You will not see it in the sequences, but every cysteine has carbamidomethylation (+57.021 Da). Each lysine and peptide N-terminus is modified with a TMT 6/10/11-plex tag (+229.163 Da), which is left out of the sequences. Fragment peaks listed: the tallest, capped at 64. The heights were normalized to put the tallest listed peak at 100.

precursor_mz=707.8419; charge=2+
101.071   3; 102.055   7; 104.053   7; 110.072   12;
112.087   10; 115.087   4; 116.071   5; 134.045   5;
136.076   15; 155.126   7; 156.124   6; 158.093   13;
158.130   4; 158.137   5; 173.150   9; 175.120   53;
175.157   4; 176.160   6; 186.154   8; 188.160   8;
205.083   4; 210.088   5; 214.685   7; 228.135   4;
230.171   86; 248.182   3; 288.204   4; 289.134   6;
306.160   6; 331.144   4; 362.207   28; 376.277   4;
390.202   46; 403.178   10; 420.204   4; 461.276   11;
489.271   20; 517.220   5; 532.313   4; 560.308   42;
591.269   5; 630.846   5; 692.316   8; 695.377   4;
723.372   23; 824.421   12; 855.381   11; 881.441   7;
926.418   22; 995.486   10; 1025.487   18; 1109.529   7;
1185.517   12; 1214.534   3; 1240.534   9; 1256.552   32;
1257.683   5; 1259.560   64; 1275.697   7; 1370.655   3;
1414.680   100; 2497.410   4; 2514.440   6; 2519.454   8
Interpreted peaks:
ion	m/z
y1	175.120
y2	306.160
y3	420.204
y5	591.269
y6	692.316
y7	855.381
y8	926.418
y9	1025.487
b1	390.202
b2	489.271
b3	560.308
b4	723.372
b5	824.421
b6	881.441
b7	995.486
b8	1109.529
y1-NH3	158.093
y2-NH3	289.134
y3-NH3	403.178
y4-NH3	517.220
a1	362.207
a2	461.276
a3	532.313
a4	695.377
precursor	1414.680
immonium M	104.053
immonium R-NH3	112.087
immonium Y	136.076
cleaved tag	230.171
Best candidate: CVAYTGNNMR
ID confidence: almost certain, 99%
Modifications: only the fixed ones
Molecular formula: C55[13C]4H96N17[15N]O18S2
Monoisotopic mass: 1413.6696 Da
Mass error: -0.2 ppm
Cleavages seen: 9 of 9
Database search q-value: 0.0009
Protein's organism: Homo sapiens

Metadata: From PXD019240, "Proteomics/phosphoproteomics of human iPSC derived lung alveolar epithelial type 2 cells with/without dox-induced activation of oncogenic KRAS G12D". Species sampled: Homo sapiens. The sample: strain: iPSC line with NKX2-1 GFP and SFTPC tdTomato reporters; material: iPSC-derived alveolar epithelial type 2 cells; genotype: doxycycline-inducible KRAS G12D in AAVS1; extract: whole proteome; tmt mix: doxycycline vs vehicle. The protease here was trypsin. Mass spectrometer used: Q Exactive HF-X. Multiply charged fragments may be listed at their singly charged m/z, since the data were charge-deconvoluted.